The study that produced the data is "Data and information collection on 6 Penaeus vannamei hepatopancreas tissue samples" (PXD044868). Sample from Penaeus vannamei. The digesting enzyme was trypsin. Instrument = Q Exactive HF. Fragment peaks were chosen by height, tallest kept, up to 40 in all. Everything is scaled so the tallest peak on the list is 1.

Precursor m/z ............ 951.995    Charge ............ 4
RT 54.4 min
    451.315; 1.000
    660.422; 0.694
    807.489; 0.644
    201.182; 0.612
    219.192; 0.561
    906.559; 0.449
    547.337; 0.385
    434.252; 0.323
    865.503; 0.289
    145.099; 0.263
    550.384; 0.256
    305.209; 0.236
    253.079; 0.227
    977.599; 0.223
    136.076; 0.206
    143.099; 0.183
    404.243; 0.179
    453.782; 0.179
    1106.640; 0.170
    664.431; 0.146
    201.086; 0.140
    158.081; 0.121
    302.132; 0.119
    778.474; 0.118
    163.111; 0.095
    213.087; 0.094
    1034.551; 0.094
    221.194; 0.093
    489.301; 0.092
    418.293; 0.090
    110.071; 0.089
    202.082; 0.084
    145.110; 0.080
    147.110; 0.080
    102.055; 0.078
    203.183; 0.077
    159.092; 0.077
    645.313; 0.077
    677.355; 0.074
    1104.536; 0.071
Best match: [+304.2054]-EIIFVAETDSNDVYK[+304.2054]FDMDVSNNVK[+304.2054] (99%)
Molecular formula: C148[13C]21H266N39[15N]3O54S; Intensity explained: 60%; Backbone bonds with an ion: 13 of 24; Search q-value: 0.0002; Protein: Dolichyl-diphosphooligosaccharide--protein glycosyltransferase subunit 2 (C7M84_014726, A0A3R7QH39); Location: 476-500; Residues whose order the peaks leave open: T8-V13, Y14-V20
Ion assignments: imm E = 102.055; imm Y = 136.076; internal-AE = 201.086; internal-SN = 202.082; internal-AET = 302.132; b(1) = 434.252; y(1) = 451.315; b(2) = 547.337; y(2) = 550.384; b(3) = 660.422; y(3) = 664.431; y(4) = 778.474; b(4) = 807.489; y(5) = 865.503; b(5) = 906.559; b(6) = 977.599; y(12)^2 = 1034.551; b(7) = 1106.640